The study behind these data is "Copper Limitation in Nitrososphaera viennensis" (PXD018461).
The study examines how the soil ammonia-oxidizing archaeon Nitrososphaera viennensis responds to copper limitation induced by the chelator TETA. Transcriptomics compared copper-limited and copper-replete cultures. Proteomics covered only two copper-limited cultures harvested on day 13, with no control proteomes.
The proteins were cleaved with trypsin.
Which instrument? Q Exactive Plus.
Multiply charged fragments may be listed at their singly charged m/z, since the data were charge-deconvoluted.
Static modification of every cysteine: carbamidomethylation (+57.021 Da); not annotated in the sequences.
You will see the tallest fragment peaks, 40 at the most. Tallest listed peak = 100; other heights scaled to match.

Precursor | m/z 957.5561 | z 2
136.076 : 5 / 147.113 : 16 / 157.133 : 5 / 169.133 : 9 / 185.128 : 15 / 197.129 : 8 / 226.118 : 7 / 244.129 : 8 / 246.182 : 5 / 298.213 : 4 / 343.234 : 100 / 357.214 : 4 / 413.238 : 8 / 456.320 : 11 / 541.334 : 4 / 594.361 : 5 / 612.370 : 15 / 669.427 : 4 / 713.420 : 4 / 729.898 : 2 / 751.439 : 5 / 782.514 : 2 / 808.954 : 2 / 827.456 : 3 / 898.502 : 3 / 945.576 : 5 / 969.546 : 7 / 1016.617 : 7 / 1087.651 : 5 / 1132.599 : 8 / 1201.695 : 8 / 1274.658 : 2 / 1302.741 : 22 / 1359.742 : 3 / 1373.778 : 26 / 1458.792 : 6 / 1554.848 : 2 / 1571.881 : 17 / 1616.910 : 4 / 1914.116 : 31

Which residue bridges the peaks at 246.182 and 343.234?
The difference is 97.052, which corresponds to proline (P), residue mass 97.053.

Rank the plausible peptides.
LAIDKATNAAYLNVIPVK
P(correct): 99%

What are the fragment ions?
y1 +K 147.113
y2 +V 246.182
y3 +P 343.234
y4 +I 456.320
y6 +NV 669.427
y7 +L 782.514
y8 +Y 945.576
y9 +A 1016.617
y10 +A 1087.651
y11 +N 1201.695
y12 +T 1302.741
y13 +A 1373.778
y14++ +K 751.439
y15 +D 1616.910
y15++ 808.954
b2 +LA 185.128
b3 +I 298.213
b4 +D 413.238
b5 +K 541.334
b6 +A 612.370
b7 +T 713.420
b8 +N 827.456
b9 +A 898.502
b11 +AY 1132.599
b14 +LNV 1458.792
b14++ 729.898
b15 +I 1571.881
b6-H2O 594.361
b15-NH3 1554.848
a2 157.133
precursor 1914.116
internal PV-CO 169.133
internal PV 197.129
internal DK 244.129
internal IDK 357.214
immonium Y 136.076

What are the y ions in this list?
y1, y2, y3, y4, y6, y7, y8, y9, y10, y11, y12, y13, y14 and y15.

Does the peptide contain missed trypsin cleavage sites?
The chain stayed uncut after K5, which makes 1.

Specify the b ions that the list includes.
b2, b3, b4, b5, b6, b7, b8, b9, b11, b14 and b15.